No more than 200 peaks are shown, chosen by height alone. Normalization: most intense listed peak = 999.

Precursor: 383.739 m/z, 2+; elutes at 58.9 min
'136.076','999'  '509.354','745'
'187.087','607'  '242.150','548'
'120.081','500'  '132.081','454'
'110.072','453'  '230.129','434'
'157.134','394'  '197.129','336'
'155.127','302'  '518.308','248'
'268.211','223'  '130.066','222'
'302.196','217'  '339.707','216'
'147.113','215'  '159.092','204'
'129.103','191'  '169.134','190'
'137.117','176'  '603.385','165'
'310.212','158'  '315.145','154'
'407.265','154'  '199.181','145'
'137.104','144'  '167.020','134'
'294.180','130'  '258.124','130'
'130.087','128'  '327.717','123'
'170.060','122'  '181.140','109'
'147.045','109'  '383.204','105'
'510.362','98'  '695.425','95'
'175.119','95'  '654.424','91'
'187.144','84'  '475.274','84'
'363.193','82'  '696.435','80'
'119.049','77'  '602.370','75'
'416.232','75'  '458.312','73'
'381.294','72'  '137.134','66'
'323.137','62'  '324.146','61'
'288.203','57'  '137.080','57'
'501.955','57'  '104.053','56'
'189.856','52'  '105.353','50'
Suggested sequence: AWGALIK(+8.01), probability 99%
Chemical formula: C31[13C]6H59N7[15N]2O8 | Calculated mass: 765.4629 Da | Bond coverage: 5 of 6 | Protein's organism: Homo sapiens
Peak identities: y1-H2O (137.117); y1 (155.127); immonium W (159.092); a2 (230.129); GAL internal (242.150); b2 (258.124); y2 (268.211); b3 (315.145); y6-NH3++ (339.707); y3 (381.294); y5 (509.354)

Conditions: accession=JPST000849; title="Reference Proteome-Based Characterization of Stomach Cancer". The material is from Homo sapiens. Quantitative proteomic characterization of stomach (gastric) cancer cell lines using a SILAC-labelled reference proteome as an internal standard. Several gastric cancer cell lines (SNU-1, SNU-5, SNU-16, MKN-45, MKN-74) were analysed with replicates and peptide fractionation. Sample details: strain: SNU-1; material: cells; health: stomach cancer; fraction: fraction 7. The protease used was trypsin. Instrument: Q Exactive (fragmentation by HCD).